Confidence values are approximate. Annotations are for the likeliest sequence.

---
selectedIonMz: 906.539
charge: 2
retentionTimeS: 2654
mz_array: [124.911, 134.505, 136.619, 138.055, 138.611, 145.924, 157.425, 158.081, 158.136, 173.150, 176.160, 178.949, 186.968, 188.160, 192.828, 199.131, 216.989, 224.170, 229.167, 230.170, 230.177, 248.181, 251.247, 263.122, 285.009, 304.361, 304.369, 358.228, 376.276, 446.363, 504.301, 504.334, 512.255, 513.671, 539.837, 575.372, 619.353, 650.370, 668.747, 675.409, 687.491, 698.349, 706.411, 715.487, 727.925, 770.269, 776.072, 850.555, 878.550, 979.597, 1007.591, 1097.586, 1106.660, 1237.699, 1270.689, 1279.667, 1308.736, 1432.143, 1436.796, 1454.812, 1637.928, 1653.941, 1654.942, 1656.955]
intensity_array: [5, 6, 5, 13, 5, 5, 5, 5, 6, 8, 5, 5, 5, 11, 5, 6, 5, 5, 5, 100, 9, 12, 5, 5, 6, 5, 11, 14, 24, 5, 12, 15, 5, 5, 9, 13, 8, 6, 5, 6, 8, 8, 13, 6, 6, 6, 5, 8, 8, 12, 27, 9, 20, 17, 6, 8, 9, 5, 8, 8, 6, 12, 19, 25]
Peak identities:
  376.276 y1 +K[+229.1629]
  504.334 y2 +Q
  575.372 y3 +A
  706.411 y4 +M
  1097.586 y7 +YEV
  727.925 y8(2+) +K[+229.1629]
  358.228 b1 +[+229.1629]-Q
  715.487 b2 +K[+229.1629]
  878.550 b3 +Y
  1007.591 b4 +E
  504.301 b4(2+)
  1106.660 b5 +V
  1237.699 b6 +M
  619.353 b6(2+)
  1308.736 b7 +A
  1436.796 b8 +Q
  687.491 a2
  850.555 a3
  979.597 a4
  650.370 int K[+229.1629]YE
  230.170 cleaved tag
Rank 1: [+229.1629]-QK[+229.1629]YEVMAQK[+229.1629] (99%)
PTMs: a TMT 6/10/11-plex tag on the N-terminus, a TMT 6/10/11-plex tag on K2 and a TMT 6/10/11-plex tag on K9 | Calculated mass: 1811.0584 Da | Share of listed intensity explained: 52% | Bond coverage: 8 of 8 | From protein: Keratin, type I cytoskeletal 20 (KRT20, P35900) | Residues: 244-252 | Precursor neutral mass: 1811.063 Da

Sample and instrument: Biological source: Homo sapiens. Protease: trypsin. Tandem mass spectra were obtained on Q Exactive HF by means of HCD fragmentation.